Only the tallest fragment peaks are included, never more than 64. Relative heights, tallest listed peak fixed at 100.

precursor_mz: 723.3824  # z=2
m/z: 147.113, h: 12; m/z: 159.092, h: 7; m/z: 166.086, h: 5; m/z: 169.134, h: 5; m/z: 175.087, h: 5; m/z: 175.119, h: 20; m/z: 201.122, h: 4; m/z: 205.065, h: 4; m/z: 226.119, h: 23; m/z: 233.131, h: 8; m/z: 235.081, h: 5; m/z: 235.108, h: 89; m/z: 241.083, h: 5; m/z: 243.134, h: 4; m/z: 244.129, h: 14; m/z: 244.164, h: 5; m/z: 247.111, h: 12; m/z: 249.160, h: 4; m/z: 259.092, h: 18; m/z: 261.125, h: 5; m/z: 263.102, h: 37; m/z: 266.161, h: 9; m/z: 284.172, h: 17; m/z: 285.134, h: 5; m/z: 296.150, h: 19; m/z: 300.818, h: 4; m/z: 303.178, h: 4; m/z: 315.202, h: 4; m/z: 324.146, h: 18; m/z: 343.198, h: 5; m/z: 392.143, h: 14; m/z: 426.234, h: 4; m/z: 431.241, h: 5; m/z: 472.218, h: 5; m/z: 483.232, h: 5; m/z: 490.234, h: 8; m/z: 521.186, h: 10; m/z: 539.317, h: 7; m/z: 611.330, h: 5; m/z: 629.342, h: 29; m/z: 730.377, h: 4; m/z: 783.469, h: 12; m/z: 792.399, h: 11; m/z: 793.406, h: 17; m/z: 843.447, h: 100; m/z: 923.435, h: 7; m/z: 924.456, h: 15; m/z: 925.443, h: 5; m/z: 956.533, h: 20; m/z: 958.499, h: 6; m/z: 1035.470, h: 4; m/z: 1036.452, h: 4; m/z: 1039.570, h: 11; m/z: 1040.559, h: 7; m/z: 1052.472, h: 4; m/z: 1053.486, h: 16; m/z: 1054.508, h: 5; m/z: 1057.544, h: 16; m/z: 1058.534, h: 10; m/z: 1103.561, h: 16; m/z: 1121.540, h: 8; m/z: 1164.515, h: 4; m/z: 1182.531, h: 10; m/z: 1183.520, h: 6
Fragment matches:
ion	m/z
y1 +R	175.119
y7	843.447
y8 +I	956.533
y9 +M[Oxidation]	1103.561
b3 +GSV	244.129
b4 +V	343.198
b5 +M[Oxidation]	490.234
y9-64	1039.570
b3-18	226.119
b5-64	426.234
b5-18	472.218
b6-64	539.317
a4	315.202
Candidate sequences:
1. GSVVM[Oxidation]IPSYALHR [90%]
Modifications: oxidation on M5
Molecular formula: C64H104N18O18S
Calculated mass: 1444.7497 Da
Precursor mass error: +0.4 ppm
Share of listed intensity explained: 30%
Bond coverage: 5 of 12
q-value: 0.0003
Stretches of unproven order: G1-V3, P7-H12
Looks chimeric with: DFEEMYPTFHK (2+), giving y1 147.113, b2 263.102, y2 284.172, b3 392.143, y3 431.241, b4 521.186, y5 629.342

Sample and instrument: The sample material stems from Rattus norvegicus. Conditions of this sample: strain: Sprague-Dawley; material: liver; treatment: disulfiram; dose: 100 mg/kg body weight; medium: standard diet; time: 12 weeks. The proteins underwent trypsin digestion. Data were collected with HCD fragmentation on Q Exactive.